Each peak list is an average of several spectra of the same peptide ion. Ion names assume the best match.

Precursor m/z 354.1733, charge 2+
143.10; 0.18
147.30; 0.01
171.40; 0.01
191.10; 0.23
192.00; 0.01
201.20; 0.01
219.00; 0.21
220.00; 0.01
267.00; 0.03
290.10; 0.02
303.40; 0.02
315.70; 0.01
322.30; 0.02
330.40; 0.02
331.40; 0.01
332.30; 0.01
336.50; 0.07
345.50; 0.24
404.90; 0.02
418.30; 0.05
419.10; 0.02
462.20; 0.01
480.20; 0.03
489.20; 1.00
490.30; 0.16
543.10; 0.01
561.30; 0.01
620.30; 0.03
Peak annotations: 191.10 = a2, 219.00 = b2, 303.40 = y3, 345.50 = p-H2O²⁺, 418.30 = y4, 489.20 = y5, 490.30 = y5 iso1, 620.30 = y6
Proposed peptides:
* SMADGVK [99%]
PTMs: none
Calculated mass: 706.3320 Da
Explained intensity: 78%
Bond coverage: 4 of 6
Organism: Escherichia coli
Stretches of unproven order: G5-K7

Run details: Origin (species): Escherichia coli. Fragmentation method: CID. Fragment masses are of low resolution, good to about 0.5 m/z.